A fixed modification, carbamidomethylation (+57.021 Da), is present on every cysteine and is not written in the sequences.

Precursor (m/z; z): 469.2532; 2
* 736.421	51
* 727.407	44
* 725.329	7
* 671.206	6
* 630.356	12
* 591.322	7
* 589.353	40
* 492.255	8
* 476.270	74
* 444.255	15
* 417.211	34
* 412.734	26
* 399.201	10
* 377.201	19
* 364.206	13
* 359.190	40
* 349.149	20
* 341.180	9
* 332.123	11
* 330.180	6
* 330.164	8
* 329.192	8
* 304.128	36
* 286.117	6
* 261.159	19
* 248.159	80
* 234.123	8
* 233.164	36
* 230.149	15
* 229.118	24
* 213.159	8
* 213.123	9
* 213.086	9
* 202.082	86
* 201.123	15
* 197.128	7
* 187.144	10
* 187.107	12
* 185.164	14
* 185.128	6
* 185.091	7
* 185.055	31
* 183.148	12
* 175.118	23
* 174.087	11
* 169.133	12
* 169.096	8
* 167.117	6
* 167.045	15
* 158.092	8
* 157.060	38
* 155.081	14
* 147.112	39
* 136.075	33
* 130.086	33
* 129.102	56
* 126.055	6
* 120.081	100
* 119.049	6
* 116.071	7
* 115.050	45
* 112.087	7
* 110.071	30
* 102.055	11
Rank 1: SNFIVETK (almost certain)
PTMs: none; Elemental formula: C42H68N10O14; Backbone bonds with an ion: 6 of 7; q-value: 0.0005; Source protein: BMA-FLN-2, isoform a (bma-fln-2, A0A0H5S7S3); Organism: Brugia malayi; Observed mass: 936.492 Da; Order taken from the database: S1-N2
Peak labels:
m/z 102.055: Imm-E
m/z 120.081: Imm-F
m/z 129.102: y1-H2O
m/z 130.086: y1-NH3
m/z 147.112: y1
m/z 174.087: a2
m/z 185.055: b2-NH3
m/z 185.164: int IV-CO
m/z 201.123: int VE-CO
m/z 202.082: b2
m/z 213.159: int IV
m/z 229.118: int VE
m/z 230.149: y2-H2O
m/z 233.164: int FI-CO
m/z 248.159: y2
m/z 261.159: int FI
m/z 330.164: int VET
m/z 332.123: b3-NH3
m/z 349.149: b3
m/z 359.190: y3-H2O
m/z 377.201: y3
m/z 476.270: y4
m/z 589.353: y5
m/z 736.421: y6

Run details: Derived from Brugia malayi. Worm lysis in SDS/DTT, FASP trypsin digestion, optional Fbs1-GYR N-glycopeptide enrichment, PNGase F deglycosylation in 18O water; nanoLC C18 (Aurora 25 cm) 180 min gradient, Q Exactive, top-10 stepped-energy HCD, technical triplicates. Recorded for this sample: material: microfilariae; time: microfilariae; treatment: PNGase F deglycosylation in 18O water; extract: total tryptic peptides (no enrichment). The digesting enzyme was trypsin. Tandem mass spectra were obtained on Q Exactive by means of HCD fragmentation.